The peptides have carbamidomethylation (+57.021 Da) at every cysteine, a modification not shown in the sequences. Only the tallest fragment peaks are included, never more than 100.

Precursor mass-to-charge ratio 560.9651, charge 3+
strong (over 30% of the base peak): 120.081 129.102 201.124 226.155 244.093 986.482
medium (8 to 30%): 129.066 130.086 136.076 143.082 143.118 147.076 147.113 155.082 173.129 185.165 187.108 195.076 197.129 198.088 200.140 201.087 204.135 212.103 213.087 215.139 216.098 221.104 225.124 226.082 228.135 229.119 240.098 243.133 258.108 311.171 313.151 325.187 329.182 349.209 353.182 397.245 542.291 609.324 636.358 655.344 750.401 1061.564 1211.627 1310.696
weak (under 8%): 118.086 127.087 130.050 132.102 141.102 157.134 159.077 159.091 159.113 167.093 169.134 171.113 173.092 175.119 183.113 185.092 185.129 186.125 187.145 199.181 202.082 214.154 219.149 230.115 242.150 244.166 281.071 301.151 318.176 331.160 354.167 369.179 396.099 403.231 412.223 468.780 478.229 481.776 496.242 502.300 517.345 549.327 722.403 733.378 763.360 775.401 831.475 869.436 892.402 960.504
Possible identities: {"EIRAQGPQGPFPVER": 0.60}
Measured neutral mass: 1679.873 Da
Ion assignments: imm. F at 120.08, y1 at 175.12, a2 at 215.14, b2-H2O at 225.12, b2 at 243.13, y3 at 403.23, y10(2+) at 542.29, b6 at 655.34, y11 at 1211.63

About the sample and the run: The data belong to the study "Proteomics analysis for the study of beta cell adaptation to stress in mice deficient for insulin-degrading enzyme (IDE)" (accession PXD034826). Taxonomy: Mus musculus. Conditions of this sample: strain: NOD; material: pancreatic islets. Proteolytic enzyme: trypsin. Recorded on timsTOF. The software merged each recognised isotope cluster into one peak at charge 1.